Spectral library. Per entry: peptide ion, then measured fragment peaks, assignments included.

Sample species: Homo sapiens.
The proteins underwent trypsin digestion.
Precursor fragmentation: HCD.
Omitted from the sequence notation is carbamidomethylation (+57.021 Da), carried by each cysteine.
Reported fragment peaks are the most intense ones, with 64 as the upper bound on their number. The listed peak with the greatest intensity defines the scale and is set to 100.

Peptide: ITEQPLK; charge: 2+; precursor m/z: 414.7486
110.073	4	?
125.109	1	?
129.067	1	?
129.103	8	y1-H2O
130.087	6	y1-NH3
142.124	15	?
147.114	15	y1
152.109	3	?
169.135	1	?
183.150	9	internal PL-CO
185.093	1	?
187.145	26	a2
197.130	5	b2-H2O
203.104	3	internal TE-CO
211.146	8	internal PL
213.088	1	internal TE-H2O
215.140	10	b2
225.100	1	?
231.098	5	internal TE
234.146	2	?
240.100	3	internal EQ-H2O
251.152	1	?
258.110	6	internal EQ
260.199	7	y2
326.172	1	b3-H2O
337.151	1	?
339.203	3	internal QPL
339.242	4	y3-H2O
341.149	1	internal TEQ-H2O
357.252	83	y3
359.158	8	internal TEQ
361.208	1	?
365.147	1	?
371.205	3	?
456.213	2	internal TEQP
467.302	10	y4-H2O
468.285	18	y4-NH3
472.245	1	b4
484.292	2	?
485.311	10	y4
569.296	3	b5
596.345	10	y5-H2O
597.340	3	?
614.355	35	y5
616.351	1	?
627.313	2	?
697.390	4	y6-H2O
715.403	100	y6
716.534	1	?
725.388	8	?
Certainty: 99%